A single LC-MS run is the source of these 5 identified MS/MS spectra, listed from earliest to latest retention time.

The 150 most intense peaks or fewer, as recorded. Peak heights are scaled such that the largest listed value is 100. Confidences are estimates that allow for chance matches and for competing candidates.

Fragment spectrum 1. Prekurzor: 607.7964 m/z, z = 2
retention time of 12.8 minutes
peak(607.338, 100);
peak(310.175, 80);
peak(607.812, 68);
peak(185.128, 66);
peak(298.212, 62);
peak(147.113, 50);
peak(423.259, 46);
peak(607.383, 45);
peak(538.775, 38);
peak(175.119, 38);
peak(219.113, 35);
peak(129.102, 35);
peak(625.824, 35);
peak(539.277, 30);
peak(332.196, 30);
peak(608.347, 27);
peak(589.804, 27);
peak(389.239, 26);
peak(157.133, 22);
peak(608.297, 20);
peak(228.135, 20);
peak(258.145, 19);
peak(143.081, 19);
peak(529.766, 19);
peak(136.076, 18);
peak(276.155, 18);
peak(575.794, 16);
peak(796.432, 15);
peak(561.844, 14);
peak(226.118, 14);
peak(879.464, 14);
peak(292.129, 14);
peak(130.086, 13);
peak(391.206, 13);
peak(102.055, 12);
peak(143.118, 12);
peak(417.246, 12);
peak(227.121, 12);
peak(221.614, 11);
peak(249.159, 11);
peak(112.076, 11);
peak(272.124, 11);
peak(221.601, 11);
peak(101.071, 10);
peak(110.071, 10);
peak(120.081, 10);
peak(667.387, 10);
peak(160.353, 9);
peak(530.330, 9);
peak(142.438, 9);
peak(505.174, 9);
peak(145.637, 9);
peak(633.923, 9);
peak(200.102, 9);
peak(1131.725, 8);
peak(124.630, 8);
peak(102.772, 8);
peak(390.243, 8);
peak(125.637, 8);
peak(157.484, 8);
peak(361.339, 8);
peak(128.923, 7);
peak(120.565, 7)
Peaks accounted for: imm. E 102.06 | imm. H 110.07 | b2 143.08 | y1 175.12 | b3 272.12 | y3 417.25 | y4 530.33 | precursor-CH4SO^2+ 575.79 | y5 667.39 | y6 796.43 | y7-CH4SO 879.46
Top candidate: AAEM[Oxidation]EHLLER
Posterior probability: 90%
Theoretical neutral mass: 1213.5761 Da
Precursor mass error: +1.7 ppm
Bond coverage: 7 of 9
Organism: Homo sapiens
Precursor neutral mass: 1213.578 Da

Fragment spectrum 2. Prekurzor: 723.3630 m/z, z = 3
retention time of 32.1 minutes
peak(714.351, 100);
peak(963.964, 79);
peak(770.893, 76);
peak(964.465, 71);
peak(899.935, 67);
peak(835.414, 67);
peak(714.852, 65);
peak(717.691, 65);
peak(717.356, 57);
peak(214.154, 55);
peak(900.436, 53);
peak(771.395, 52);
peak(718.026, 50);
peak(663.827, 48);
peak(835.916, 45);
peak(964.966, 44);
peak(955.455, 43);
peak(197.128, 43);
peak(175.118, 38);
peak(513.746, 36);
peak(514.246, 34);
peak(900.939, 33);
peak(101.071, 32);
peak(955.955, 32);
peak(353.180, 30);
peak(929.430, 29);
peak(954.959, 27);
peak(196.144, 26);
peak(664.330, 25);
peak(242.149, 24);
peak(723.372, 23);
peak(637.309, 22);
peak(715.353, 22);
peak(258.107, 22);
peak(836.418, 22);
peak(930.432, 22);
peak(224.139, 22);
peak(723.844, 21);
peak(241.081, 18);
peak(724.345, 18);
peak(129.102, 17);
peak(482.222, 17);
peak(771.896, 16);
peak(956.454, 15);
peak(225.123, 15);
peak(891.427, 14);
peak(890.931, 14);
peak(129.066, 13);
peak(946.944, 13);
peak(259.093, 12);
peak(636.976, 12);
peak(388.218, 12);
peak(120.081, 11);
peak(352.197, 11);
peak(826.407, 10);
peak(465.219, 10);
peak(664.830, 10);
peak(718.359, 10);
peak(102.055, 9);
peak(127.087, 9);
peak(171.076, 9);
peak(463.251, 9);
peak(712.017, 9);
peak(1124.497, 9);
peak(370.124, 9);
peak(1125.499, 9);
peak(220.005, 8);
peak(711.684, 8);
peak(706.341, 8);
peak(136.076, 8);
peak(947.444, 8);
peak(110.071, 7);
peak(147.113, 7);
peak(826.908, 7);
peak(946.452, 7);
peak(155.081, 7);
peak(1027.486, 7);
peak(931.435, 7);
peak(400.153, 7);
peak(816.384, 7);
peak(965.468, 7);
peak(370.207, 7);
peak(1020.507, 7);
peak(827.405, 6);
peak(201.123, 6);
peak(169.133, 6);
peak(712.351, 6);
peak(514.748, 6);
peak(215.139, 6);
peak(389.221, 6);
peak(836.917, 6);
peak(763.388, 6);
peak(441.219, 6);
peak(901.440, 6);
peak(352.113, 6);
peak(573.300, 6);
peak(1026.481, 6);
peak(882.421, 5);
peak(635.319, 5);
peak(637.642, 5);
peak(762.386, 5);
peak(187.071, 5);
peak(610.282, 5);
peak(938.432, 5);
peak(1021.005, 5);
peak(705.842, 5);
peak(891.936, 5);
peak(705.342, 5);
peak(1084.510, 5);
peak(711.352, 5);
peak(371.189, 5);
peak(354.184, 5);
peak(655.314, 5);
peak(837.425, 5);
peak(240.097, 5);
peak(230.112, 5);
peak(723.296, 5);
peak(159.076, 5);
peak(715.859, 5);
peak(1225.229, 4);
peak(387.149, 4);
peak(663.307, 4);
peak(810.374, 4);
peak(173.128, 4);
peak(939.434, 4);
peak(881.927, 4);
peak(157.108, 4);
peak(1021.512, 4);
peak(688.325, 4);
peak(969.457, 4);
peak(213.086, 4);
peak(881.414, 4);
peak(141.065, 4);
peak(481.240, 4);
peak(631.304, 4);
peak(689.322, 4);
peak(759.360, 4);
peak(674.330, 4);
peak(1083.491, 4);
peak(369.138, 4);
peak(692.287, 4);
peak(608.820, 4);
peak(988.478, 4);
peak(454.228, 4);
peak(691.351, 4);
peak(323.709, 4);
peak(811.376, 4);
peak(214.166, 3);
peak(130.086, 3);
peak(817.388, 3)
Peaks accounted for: a1 101.07 | imm. E 102.06 | imm. H 110.07 | int TG-H2O 141.07 | y1-H2O 157.11 | int TG 159.08 | int LS-CO 173.13 | y1 175.12 | int IT-H2O 197.13 | int LS 201.12 | a2 214.15 | int IT 215.14 | b2-H2O 224.14 | b2-NH3 225.12 | int QE-CO 230.11 | int QE-H2O 240.10 | int EE-H2O 241.08 | b2 242.15 | int QE 258.11 | int EE 259.09 | b3-H2O 352.20 | b3-NH3 353.18 | b3-NH3 iso1 354.18 | int QEE-H2O 369.14 | b3 370.21 | y6^2+ 371.19 | int QEE 387.15 | y3 441.22 | y8^2+ 463.25 | b4-H2O 481.24 | b4-NH3 482.22 | b5-H2O 610.28 | y11^2+ 635.32 | y5-NH3 637.31 | y12-NH3^2+ 655.31 | y12^2+ 663.83 | y12^2+ iso1 664.33 | y12^2+ iso2 664.83 | y13-H2O^2+ 705.34 | y13-NH3^2+ 705.84 | y13-NH3^2+ iso1 706.34 | y13^2+ 714.35 | y13^2+ iso1 714.85 | y13^2+ iso2 715.35 | y13^2+ iso3 715.86 | precursor-H2O^3+ 717.36 | precursor-H2O^3+ iso1 717.69 | precursor-H2O^3+ iso2 718.03 | precursor-H2O^3+ iso3 718.36 | y14-NH3^2+ 762.39 | y14^2+ 770.89 | y14^2+ iso1 771.40 | y14^2+ iso2 771.90 | y15-H2O^2+ 826.41 | y15-H2O^2+ iso1 826.91 | y15-H2O^2+ iso2 827.41 | y15^2+ 835.41 | y15^2+ iso1 835.92 | y15^2+ iso2 836.42 | y15^2+ iso3 836.92 | b8-NH3 882.42 | y16-H2O^2+ 890.93 | y16-H2O^2+ iso1 891.43 | y16-H2O^2+ iso2 891.94 | y16^2+ 899.94 | y16^2+ iso1 900.44 | y16^2+ iso2 900.94 | y16^2+ iso3 901.44 | y17-H2O^2+ 954.96 | y17-NH3^2+ 955.46 | y17-NH3^2+ iso1 955.96 | y17-NH3^2+ iso2 956.45 | y17^2+ 963.96 | y17^2+ iso1 964.47 | y17^2+ iso2 964.97 | y17^2+ iso3 965.47 | b18-H2O^2+ 988.48 | y18^2+ 1020.51 | y18^2+ iso1 1021.01 | y18^2+ iso2 1021.51
Top candidate: QIQEEITGNTEALSGRHER
Posterior probability: 99%
Theoretical neutral mass: 2167.0618 Da
Precursor mass error: +2.5 ppm
Bond coverage: 12 of 18
Organism: Homo sapiens
Precursor neutral mass: 2167.067 Da

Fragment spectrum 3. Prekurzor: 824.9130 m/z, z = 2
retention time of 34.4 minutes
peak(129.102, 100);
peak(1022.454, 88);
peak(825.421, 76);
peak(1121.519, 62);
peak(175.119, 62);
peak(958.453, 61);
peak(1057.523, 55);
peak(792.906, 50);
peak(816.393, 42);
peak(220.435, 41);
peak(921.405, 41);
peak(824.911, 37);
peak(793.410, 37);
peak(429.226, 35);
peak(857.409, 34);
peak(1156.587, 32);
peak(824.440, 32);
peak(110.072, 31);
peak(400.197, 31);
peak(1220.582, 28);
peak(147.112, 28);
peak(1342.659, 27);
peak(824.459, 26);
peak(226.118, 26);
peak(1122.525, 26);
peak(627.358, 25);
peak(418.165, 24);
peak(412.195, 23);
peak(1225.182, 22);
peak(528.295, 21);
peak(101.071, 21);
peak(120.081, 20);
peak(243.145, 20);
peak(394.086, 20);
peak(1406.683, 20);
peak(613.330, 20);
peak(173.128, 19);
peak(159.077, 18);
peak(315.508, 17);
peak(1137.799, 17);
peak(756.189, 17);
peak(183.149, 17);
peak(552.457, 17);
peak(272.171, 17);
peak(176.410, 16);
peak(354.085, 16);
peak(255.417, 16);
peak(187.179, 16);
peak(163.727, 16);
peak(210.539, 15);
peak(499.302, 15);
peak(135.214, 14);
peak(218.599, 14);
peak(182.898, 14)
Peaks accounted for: imm. Q 101.07 | y1 175.12 | b2-NH3 226.12 | b2 243.15 | int NWV 400.20 | b3-NH3 412.20 | b3 429.23 | b4 528.30 | b5 627.36 | precursor-CH4SO^2+ 792.91 | precursor-CH4SO^2+ iso1 793.41 | precursor-NH3^2+ 816.39 | precursor^2+ 824.91 | y8-CH4SO 857.41 | y8 921.41 | y9-CH4SO 958.45 | y9 1022.45 | y10-CH4SO 1057.52 | y10 1121.52 | y10 iso1 1122.53 | y11-CH4SO 1156.59 | y11 1220.58 | y12 1406.68
Top candidate: KNWVVTGADDM[Oxidation]QIR
Posterior probability: 90%
Theoretical neutral mass: 1647.8039 Da
Precursor mass error: +4.6 ppm
Bond coverage: 6 of 13
Organism: Homo sapiens
Precursor neutral mass: 1647.811 Da

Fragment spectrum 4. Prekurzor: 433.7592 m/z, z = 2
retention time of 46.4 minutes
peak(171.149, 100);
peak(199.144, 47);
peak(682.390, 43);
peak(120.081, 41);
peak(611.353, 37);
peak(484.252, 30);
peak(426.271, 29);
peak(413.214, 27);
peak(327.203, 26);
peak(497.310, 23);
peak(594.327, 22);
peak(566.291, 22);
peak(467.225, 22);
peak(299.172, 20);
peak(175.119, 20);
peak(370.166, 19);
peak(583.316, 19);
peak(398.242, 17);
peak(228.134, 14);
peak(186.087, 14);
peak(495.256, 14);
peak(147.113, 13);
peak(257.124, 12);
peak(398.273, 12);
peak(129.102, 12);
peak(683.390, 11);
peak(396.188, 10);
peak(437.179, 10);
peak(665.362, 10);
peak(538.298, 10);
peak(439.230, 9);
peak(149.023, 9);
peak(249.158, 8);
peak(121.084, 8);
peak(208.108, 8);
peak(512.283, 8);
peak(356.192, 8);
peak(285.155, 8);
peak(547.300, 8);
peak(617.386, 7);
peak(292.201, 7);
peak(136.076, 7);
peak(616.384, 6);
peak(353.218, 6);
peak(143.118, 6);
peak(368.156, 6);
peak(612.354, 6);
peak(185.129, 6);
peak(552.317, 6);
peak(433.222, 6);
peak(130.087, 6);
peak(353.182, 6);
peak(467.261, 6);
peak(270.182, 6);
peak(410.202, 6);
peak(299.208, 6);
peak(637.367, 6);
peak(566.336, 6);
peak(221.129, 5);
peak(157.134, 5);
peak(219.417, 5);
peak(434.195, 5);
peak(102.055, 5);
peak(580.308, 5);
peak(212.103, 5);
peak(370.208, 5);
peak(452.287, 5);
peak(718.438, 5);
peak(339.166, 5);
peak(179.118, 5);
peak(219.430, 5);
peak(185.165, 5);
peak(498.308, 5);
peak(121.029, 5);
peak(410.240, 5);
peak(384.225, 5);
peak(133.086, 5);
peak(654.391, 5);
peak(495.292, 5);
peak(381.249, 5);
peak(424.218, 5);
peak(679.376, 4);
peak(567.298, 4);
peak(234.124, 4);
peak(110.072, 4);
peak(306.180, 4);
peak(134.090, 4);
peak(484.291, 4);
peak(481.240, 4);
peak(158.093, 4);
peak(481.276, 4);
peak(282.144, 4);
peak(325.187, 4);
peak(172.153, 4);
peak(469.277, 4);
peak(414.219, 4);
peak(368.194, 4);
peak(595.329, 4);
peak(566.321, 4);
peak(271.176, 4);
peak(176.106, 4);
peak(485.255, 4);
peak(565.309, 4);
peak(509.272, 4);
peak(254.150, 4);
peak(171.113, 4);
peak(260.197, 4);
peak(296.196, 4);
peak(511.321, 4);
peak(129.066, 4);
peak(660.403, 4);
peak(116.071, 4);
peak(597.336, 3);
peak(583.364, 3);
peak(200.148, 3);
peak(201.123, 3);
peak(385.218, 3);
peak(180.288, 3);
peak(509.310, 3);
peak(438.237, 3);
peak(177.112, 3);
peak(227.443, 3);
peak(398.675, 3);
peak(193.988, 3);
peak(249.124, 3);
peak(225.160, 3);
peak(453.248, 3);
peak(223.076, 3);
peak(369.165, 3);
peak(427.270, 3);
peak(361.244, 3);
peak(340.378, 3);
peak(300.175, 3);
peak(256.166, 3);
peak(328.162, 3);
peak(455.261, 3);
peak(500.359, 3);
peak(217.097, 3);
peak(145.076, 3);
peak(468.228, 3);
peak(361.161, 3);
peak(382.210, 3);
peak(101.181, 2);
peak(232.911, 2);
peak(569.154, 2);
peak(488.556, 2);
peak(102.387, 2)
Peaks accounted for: y1-H2O 129.10 | y1-NH3 130.09 | a2 143.12 | y1 147.11 | b2 171.11 | y5^2+ 256.17 | a3 271.18 | b3-NH3 282.14 | b3 299.17 | b3 iso1 300.18 | b4-NH3 339.17 | b4 356.19 | y4 398.24 | b5 469.28 | y5 511.32 | b6 566.34 | y7-NH3 679.38
Top candidate: GLQGLPGPK
Posterior probability: 90%
Theoretical neutral mass: 865.5022 Da
Precursor mass error: +2.0 ppm
Bond coverage: 6 of 8
Organism: Homo sapiens
Precursor neutral mass: 865.504 Da

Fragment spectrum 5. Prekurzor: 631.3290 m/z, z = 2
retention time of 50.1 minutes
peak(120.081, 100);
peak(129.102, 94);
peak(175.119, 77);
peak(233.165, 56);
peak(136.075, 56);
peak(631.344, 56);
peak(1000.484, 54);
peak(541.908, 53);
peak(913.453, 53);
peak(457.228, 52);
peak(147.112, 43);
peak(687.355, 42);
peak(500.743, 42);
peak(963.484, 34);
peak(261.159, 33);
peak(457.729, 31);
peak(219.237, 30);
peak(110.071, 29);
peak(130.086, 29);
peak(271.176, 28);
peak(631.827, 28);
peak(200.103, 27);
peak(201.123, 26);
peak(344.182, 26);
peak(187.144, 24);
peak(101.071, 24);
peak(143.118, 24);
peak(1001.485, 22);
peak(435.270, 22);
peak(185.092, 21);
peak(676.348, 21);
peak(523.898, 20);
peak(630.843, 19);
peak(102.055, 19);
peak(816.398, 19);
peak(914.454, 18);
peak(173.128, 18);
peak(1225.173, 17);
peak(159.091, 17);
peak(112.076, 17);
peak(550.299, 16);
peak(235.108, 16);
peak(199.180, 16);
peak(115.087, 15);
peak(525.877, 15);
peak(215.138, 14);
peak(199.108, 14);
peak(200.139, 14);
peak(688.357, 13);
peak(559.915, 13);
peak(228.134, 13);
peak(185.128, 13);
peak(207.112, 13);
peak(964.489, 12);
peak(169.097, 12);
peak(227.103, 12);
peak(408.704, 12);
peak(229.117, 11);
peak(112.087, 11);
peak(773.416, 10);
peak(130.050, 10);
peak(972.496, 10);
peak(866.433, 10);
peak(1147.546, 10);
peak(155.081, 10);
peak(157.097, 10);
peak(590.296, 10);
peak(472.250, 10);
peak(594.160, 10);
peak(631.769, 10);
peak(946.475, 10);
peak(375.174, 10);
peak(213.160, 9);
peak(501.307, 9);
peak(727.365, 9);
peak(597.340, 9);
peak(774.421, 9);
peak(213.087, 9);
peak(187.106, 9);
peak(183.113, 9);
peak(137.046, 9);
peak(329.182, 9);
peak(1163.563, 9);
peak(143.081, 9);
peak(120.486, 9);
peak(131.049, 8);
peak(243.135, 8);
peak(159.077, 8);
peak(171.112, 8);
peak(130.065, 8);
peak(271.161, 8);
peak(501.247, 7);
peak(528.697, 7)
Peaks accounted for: imm. E 102.06 | imm. H 110.07 | imm. R-NH3 112.09 | imm. F 120.08 | y1 175.12 | a2 233.17 | b2 261.16 | y5^2+ 344.18 | y6^2+ 408.70 | y3 435.27 | y7^2+ 457.23 | y7^2+ iso1 457.73 | y8^2+ 500.74 | y8^2+ iso1 501.25 | y4 550.30 | y5 687.36 | y5 iso1 688.36 | y6 816.40 | y7 913.45 | y7 iso1 914.45 | y8 1000.48 | y8 iso1 1001.49 | y9 1147.55
Top candidate: IFSPEHDIFR selected as M+1
Posterior probability: 90%
Theoretical neutral mass: 1259.6299 Da
Bond coverage: 8 of 9
Precursor neutral mass: 1260.643 Da (M+1 peak)

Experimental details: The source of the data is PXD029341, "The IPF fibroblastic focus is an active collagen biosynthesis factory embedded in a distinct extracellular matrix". Sample from Homo sapiens. Experimental condition: material: lung tissue, laser capture microdissected; clinical group: non-fibrotic control. Digestion was done with trypsin. Instrument = Q Exactive HF; fragmentation = HCD.